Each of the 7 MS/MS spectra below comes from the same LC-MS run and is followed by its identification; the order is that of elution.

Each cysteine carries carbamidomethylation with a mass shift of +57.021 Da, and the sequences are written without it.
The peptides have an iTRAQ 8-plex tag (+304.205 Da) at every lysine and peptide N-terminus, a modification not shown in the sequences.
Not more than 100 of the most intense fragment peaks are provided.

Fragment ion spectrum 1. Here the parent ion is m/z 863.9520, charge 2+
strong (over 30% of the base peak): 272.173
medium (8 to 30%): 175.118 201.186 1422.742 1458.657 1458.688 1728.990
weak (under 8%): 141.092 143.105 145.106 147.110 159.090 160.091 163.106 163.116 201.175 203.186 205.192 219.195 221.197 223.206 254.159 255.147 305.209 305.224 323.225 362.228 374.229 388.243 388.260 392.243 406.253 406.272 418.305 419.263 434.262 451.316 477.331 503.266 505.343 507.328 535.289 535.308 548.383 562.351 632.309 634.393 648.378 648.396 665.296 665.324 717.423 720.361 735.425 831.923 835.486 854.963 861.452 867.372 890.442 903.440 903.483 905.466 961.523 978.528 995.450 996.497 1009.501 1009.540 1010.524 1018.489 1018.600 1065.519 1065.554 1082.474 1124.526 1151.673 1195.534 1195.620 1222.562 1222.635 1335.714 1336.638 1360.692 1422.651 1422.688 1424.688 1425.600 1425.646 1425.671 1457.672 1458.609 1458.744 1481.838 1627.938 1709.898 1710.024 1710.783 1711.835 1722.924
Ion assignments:
  175.12 y1 +R
  503.27 y4 +EAQ
  632.31 y5 +E
  903.44 y8 +TAV
  1018.49 y9 +D
  1222.56 y11 +GF
  392.24 b1 +S
  562.35 b3 +IG
  978.53 b7-H2O
  477.33 a2
Top candidate: SIGFDTAVEEAQR
Probability correct: 90%
Modifications: only the fixed ones; Chemical formula: C67[13C]7H119N20[15N]O26

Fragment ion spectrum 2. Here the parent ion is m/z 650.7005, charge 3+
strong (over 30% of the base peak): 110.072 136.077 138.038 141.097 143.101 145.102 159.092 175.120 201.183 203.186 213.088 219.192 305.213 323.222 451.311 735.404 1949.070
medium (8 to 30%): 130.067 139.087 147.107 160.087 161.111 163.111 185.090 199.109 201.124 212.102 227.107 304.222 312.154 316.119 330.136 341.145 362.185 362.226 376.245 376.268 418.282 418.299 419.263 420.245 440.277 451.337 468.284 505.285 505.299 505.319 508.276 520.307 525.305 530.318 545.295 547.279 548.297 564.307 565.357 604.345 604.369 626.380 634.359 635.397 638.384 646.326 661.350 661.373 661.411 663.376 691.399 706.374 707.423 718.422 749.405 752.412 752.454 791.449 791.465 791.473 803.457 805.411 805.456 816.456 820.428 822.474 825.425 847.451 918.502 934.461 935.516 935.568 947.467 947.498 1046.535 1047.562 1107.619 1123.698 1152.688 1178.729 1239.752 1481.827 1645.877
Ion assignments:
  451.31 y1 +K
  565.36 y2 +N
  791.45 y4 +PE
  376.25 b1 +A
  505.30 b2 +E
  604.37 b3 +V
  735.40 b4 +M
  947.47 b6 +PD
  1046.54 b7 +V
  305.21 tag ion
Top candidate: AEVMPDVLPENK
Probability correct: 90%
Modifications: only the fixed ones; Chemical formula: C72[13C]14H144N20[15N]2O26S; Protein match: C2H2-type domain-containing protein (Ahy_B03g061790, A0A444ZS37)

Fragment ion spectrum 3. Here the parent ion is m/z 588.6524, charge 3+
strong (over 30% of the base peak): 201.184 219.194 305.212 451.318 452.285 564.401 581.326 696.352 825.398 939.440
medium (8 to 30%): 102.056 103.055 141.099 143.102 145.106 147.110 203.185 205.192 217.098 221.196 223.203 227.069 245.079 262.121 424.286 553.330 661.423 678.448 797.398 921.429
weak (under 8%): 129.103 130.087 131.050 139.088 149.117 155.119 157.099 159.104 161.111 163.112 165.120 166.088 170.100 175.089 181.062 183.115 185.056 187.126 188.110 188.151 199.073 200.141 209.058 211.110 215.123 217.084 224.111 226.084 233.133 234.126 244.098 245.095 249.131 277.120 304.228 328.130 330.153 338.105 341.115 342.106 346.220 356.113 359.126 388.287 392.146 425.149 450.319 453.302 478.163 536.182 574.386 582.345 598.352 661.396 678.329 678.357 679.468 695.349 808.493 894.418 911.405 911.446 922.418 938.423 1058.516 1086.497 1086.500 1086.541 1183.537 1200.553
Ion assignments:
  451.32 y1 +K
  564.40 y2 +L
  678.45 y3 +N
  452.29 b1 +F
  581.33 b2 +E
  696.35 b3 +D
  825.40 b4 +E
  939.44 b5 +N
  1086.50 b6 +F
  1200.55 b7 +N
  661.42 y3-NH3
  808.49 y4-NH3
  921.43 b5-H2O
  922.42 b5-NH3
  1183.54 b7-NH3
  424.29 a1
  553.33 a2
  797.40 a4
  911.45 a5
  1058.52 a6
  217.08 ED-CO internal
  227.07 ED-H2O internal
  234.13 NF-CO internal
  245.08 ED internal
  262.12 NF internal
  102.06 immonium E
  305.21 tag ion
Top candidate: FEDENFNLK
Probability correct: 99%
Modifications: only the fixed ones; Chemical formula: C66[13C]14H122N18[15N]2O24

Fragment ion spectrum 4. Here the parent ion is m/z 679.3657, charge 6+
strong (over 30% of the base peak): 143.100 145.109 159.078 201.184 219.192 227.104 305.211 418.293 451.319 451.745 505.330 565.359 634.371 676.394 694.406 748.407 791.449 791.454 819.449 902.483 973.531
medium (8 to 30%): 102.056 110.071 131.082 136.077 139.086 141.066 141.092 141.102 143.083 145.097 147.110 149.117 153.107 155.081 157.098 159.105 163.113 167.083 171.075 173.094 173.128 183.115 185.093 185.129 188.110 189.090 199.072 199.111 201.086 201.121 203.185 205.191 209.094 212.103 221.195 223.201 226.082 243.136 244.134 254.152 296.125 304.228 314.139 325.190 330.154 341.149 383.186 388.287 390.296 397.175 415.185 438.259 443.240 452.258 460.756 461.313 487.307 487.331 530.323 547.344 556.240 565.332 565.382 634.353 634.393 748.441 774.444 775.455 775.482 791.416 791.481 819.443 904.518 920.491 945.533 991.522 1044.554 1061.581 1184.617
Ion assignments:
  451.32 y1 +K
  565.36 y2 +N
  694.41 y3 +E
  791.45 y4 +P
  460.76 y5 2+ +E
  418.29 b1 +L
  505.33 b2 +S
  634.37 b3 +E
  748.41 b4 +N
  819.45 b5 +A
  920.49 b6 +T
  991.52 b7 +A
  676.39 y3-H2O
  774.44 y4-NH3
  451.75 y5-H2O 2+
  902.48 b6-H2O
  973.53 b7-H2O
  1044.55 b8-H2O
  390.30 a1
  775.46 VENK internal
  305.21 tag ion
Top candidate: LSENATAAASIEVENKPSETSAIASAEPENK
Probability correct: 90%
Modifications: only the fixed ones; Chemical formula: C152[13C]21H288N45[15N]3O63; Protein match: HMA domain-containing protein (Ahy_B02g059710, A0A445AH09)

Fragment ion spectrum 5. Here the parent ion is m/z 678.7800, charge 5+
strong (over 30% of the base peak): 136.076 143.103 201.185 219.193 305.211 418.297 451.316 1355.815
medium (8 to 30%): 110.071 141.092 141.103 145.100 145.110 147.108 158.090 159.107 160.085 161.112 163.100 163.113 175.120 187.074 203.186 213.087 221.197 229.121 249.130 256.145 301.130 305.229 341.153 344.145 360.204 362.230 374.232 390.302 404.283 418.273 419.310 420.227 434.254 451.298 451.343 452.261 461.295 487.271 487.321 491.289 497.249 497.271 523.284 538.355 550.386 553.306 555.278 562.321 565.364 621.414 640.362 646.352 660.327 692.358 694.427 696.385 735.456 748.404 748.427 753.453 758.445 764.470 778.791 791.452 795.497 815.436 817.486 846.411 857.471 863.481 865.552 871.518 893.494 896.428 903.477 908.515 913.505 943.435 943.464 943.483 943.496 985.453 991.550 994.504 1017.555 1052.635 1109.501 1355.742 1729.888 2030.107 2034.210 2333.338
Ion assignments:
  175.12 y1 +R
  360.20 y3 +AN
  497.25 y4 +H
  249.13 y4 2+
  660.33 y5 +Y
  846.41 y6 +W
  943.46 y7 +P
  994.50 y16 2+
  991.55 y22 3+
  418.30 b1 +I
  758.45 b4 +PEN
  871.52 b5 +I
  778.79 b15 3+
  158.09 y1-NH3
  390.30 a1
  553.31 PENIV internal
  110.07 immonium H
  136.08 immonium Y
Top candidate: IPENIVKPHDRDPTLIPWYHANR
Probability correct: 99%
Modifications: only the fixed ones; Chemical formula: C141[13C]14H241N43[15N]2O40

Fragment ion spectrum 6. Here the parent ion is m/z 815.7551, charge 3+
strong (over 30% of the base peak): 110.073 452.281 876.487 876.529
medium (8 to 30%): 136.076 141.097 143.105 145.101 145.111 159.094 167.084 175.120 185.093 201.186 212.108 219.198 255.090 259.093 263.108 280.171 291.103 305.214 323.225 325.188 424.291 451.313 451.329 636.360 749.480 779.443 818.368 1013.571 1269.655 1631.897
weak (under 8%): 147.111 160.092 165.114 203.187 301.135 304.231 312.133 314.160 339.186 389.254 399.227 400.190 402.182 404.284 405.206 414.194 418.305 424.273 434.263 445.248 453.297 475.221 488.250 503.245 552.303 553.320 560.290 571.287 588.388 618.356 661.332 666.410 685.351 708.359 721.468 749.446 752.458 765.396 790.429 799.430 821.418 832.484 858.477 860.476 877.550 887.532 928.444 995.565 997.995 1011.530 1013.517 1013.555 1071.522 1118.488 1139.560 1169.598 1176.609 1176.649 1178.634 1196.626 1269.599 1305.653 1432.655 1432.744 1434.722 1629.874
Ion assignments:
  175.12 y1 +R
  389.25 y3 +TI
  779.44 y6 +NIY
  876.49 y7 +P
  1013.56 y8 +H
  1176.61 y9 +Y
  1305.65 y10 +E
  1434.72 y11 +E
  452.28 b1 +F
  636.36 b3 +PS
  749.45 b4 +L
  1011.53 b6 +FD
  1269.66 b8 +EE
  858.48 y7-H2O
  618.36 b3-H2O
  424.29 a1
  325.19 PNI internal
  488.25 PNIY internal
  110.07 immonium H
  136.08 immonium Y
  305.21 tag ion
Top candidate: FPSLFDEEYHPNIYTIR
Probability correct: 99%
Modifications: only the fixed ones; Chemical formula: C108[13C]7H165N26[15N]O32

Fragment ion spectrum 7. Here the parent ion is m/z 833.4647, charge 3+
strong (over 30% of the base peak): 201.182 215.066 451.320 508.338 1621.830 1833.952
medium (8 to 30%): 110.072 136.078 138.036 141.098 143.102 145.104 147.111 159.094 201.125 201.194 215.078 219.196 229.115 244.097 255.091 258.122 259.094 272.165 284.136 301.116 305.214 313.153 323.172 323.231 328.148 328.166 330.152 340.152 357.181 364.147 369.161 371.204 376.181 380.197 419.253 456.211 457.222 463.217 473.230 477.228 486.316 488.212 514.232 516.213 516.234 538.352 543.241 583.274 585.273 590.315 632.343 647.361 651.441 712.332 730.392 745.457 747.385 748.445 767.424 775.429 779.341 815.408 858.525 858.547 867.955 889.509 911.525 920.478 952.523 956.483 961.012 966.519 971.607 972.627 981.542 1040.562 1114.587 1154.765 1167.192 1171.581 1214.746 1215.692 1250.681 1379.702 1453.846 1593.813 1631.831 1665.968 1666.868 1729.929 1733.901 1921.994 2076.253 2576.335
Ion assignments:
  451.32 y1 +K
  538.35 y2 +S
  651.44 y3 +L
  911.53 y5 +ME
  1040.56 y6 +E
  1171.58 y7 +M
  419.25 b1 +N
  745.46 b4 +VNL
  858.53 b5 +L
  971.61 b6 +I
  305.21 tag ion
Top candidate: NVNLLIQDIMEMELSK
Probability correct: 90%
Modifications: only the fixed ones; Chemical formula: C95[13C]14H188N26[15N]2O33S2; Protein match: Glycosyltransferase (Ahy_B06g084007, A0A444YR31)

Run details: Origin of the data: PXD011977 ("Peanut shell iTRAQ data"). Species: Arachis hypogaea. Recorded for this sample: run type: fraction series; material: shell; extract: high-pH reversed-phase peptide fraction; itraq channels: mixed treatment conditions. Digest: trypsin. Instrument = TripleTOF 5600.